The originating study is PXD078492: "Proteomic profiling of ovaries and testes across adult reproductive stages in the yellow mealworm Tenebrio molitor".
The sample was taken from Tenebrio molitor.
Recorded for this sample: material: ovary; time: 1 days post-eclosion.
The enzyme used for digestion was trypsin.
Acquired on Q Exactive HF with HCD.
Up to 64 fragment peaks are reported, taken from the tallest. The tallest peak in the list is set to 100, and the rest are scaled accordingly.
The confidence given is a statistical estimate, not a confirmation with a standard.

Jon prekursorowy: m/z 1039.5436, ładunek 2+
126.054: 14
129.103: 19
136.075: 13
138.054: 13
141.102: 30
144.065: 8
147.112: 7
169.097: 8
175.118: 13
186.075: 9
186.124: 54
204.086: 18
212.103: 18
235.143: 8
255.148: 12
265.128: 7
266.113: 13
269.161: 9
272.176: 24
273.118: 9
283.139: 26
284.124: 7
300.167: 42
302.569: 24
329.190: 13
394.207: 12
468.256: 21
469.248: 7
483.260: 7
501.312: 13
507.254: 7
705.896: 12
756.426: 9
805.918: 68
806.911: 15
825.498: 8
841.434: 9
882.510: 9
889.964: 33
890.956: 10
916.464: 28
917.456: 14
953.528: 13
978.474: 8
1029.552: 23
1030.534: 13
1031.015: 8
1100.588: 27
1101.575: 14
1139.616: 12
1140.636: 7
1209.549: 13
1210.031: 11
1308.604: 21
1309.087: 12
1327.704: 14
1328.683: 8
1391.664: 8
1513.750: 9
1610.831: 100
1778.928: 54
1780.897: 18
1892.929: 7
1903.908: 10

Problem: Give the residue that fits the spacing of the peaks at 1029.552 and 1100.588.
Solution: Observed difference: 71.036. Matching residue: alanine (A). Residue mass: 71.037.

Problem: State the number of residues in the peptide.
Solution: It has 20 residues.

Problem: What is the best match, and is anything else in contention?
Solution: [+57.0215]-KNPAPGENLAIC[+57.0215]GGSLIGPR
Estimated probability: 0.85
Other contenders: K[+57.0215]NPAPGENLAIC[+57.0215]GGSLIGPR 0.05

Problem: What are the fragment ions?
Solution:
141.10: int PA-CO
169.10: int PA
175.12: y1+
186.12: b1+
212.10: int NP
255.15: y2-NH3+
266.11: int PGE-H2O
272.18: y2+
283.14: b2-NH3+
284.12: int PGE
300.17: b2+
329.19: y3+
468.26: b4+
756.43: y8+
805.92: y16++
841.43: y17++
889.96: y18++
916.46: y9+
1029.55: y10+
1030.53: precursor-H2O++
1031.02: precursor-NH3++
1100.59: y11+
1327.70: y13+
1513.75: y15+
1610.83: y16+
1778.93: y18+
1892.93: y19+

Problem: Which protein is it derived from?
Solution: Phenoloxidase-activating factor 2 (GEV33_014637, A0A8J6GXX1), residues 205 to 224; number of other genes with the same peptide: 2.

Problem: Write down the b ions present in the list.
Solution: b1, b2 and b4.

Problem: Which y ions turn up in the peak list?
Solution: y1, y2, y3, y8, y9, y10, y11, y13, y15, y16, y17, y18 and y19.

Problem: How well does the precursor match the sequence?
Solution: Theoretical m/z 1039.5442; mass error -0.6 ppm.